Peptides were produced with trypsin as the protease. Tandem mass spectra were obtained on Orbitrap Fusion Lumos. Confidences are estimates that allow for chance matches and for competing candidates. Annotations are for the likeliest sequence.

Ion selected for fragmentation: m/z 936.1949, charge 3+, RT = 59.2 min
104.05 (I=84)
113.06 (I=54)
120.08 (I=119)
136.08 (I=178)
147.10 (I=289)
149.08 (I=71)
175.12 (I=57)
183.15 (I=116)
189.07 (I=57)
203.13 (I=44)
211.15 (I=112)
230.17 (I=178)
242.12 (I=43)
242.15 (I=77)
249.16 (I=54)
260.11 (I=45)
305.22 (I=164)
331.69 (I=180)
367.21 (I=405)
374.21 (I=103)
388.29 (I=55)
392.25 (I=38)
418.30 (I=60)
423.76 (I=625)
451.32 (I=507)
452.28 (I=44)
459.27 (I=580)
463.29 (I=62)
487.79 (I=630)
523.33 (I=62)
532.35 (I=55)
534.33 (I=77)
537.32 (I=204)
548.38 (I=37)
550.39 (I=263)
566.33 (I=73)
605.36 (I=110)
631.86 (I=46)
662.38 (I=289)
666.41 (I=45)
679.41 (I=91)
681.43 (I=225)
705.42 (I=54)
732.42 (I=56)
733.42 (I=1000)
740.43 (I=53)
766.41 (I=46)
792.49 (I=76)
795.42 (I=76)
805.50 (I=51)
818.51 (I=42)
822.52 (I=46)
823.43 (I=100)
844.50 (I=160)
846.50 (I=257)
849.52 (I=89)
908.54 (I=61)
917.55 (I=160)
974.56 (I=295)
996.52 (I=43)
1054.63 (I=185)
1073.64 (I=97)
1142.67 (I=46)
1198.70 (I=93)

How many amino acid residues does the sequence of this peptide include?
23 residues.

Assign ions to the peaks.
[(104.05, "imm(M)"), (136.08, "imm(Y)"), (183.15, "PI-CO internal"), (189.07, "MG internal"), (211.15, "PI internal"), (242.12, "GSP internal"), (242.15, "GAL internal"), (260.11, "MGA internal"), (305.22, "cleaved tag"), (374.21, "PIY internal"), (392.25, "b1"), (451.32, "y1"), (463.29, "b2"), (534.33, "b3"), (550.39, "y2"), (605.36, "b4"), (662.38, "b5"), (681.43, "y3"), (705.42, "a6"), (733.42, "b6"), (818.51, "a7"), (844.50, "y4"), (846.50, "b7"), (917.55, "b8"), (974.56, "b9"), (1054.63, "y6"), (1073.64, "b10"), (1198.70, "y8")]

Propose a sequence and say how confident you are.
#1 [+304.2071]-SAAAGALAGVMGAYLGSPIYMVK[+304.2071] [99%]

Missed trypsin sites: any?
Missed cleavages: none.

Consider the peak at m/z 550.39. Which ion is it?
The peak at m/z 550.39 is the ion y2, which here means the last 2 residues (VK), charge 1+.

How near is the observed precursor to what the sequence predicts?
m/z (calc) = 936.1879; error = +7.5 ppm.

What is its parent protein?
Solute carrier family 25 member 35 (Slc25a35, Q5SWT3), residues 105 to 127.